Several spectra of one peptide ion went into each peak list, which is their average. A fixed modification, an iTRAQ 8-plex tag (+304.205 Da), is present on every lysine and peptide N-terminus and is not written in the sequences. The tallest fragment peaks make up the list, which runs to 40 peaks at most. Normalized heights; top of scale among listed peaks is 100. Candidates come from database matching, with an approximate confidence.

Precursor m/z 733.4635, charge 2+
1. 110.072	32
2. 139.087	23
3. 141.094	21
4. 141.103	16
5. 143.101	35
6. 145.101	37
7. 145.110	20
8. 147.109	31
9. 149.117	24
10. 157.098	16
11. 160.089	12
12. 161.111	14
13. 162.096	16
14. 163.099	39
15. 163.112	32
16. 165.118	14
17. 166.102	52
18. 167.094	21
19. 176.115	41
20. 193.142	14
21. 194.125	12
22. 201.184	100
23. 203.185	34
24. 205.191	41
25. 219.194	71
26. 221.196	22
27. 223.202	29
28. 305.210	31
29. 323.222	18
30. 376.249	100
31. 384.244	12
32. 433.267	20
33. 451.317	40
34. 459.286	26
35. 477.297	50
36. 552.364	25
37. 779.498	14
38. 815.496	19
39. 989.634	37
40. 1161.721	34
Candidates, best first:
#1 ATPLGAVTK 0.99
Mods: only the fixed ones | Explained intensity: 27% | Bond coverage: 6 of 8
Matched peaks:
1. 110.072	32 <unknown>
2. 139.087	23 <unknown>
3. 141.094	21 <unknown>
4. 141.103	16 <unknown>
5. 143.101	35 <unknown>
6. 145.101	37 <unknown>
7. 145.110	20 <unknown>
8. 147.109	31 <unknown>
9. 149.117	24 <unknown>
10. 157.098	16 <unknown>
11. 160.089	12 <unknown>
12. 161.111	14 <unknown>
13. 162.096	16 <unknown>
14. 163.099	39 <unknown>
15. 163.112	32 <unknown>
16. 165.118	14 <unknown>
17. 166.102	52 <unknown>
18. 167.094	21 <unknown>
19. 176.115	41 <unknown>
20. 193.142	14 <unknown>
21. 194.125	12 <unknown>
22. 201.184	100 <unknown>
23. 203.185	34 <unknown>
24. 205.191	41 <unknown>
25. 219.194	71 <unknown>
26. 221.196	22 <unknown>
27. 223.202	29 <unknown>
28. 305.210	31 <whole tag>
29. 323.222	18 <unknown>
30. 376.249	100 <b1+>
31. 384.244	12 <unknown>
32. 433.267	20 <unknown>
33. 451.317	40 <y1+>
34. 459.286	26 <b2-H2O+>
35. 477.297	50 <b2+>
36. 552.364	25 <y2+>
37. 779.498	14 <y5+>
38. 815.496	19 <b6+>
39. 989.634	37 <y7+>
40. 1161.721	34 <unknown>

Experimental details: In terms of species, the sample is from Escherichia coli. The peptide ions were fragmented by HCD.